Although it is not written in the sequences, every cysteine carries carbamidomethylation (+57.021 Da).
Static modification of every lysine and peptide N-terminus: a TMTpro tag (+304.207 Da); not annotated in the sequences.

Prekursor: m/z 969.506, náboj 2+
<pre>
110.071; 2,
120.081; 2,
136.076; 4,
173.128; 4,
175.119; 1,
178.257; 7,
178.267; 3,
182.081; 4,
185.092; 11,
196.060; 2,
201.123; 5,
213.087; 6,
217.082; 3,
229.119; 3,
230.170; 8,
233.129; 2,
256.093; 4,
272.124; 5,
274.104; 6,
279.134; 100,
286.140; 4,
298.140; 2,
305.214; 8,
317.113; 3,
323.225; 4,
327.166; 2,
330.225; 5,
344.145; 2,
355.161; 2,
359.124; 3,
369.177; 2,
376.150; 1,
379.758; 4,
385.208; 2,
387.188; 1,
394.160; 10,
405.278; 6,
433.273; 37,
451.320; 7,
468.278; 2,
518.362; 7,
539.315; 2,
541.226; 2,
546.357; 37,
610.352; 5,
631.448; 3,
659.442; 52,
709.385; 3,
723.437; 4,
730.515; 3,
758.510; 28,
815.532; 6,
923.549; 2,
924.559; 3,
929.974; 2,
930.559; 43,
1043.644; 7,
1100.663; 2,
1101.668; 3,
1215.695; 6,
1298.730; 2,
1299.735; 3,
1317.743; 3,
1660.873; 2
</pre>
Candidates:
1. QILVGDIGDTVEDPY, confident
Matched intensity: 82%; Cleavages seen: 12 of 14; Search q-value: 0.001; From protein: Cofilin-2 (Cfl2, P45591); Measured neutral mass: 1936.997 Da; Residues whose order the peaks leave open: T10-E12
Explained peaks:
182.081: y1
279.134: y2
394.160: y3
433.273: b1
546.357: b2
659.442: b3
758.510: b4
815.532: b5
930.559: b6
1043.644: b7
1100.663: b8
1215.695: b9
376.150: y3-H2O
1298.730: b10-H2O
405.278: a1
518.362: a2
631.448: a3
730.515: a4
173.128: internal TV-CO
185.092: internal DP-CO
201.123: internal TV
213.087: internal DP
217.082: internal DT
229.119: internal DI
256.093: internal GDT-H2O
272.124: internal VGD
274.104: internal GDT
286.140: internal GDI
344.145: internal VED
385.208: internal LVGD
387.188: internal IGDT
136.076: Y immonium
305.214: cleaved tag
1299.735: b10-H2O iso1

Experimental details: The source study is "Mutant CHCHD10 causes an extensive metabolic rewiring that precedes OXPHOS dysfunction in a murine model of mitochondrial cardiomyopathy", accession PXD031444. Sample origin: Mus musculus. Experimental condition: material: heart. Cleaved with trypsin. Peptides were fragmented with HCD and the spectra were recorded on Orbitrap Fusion Lumos.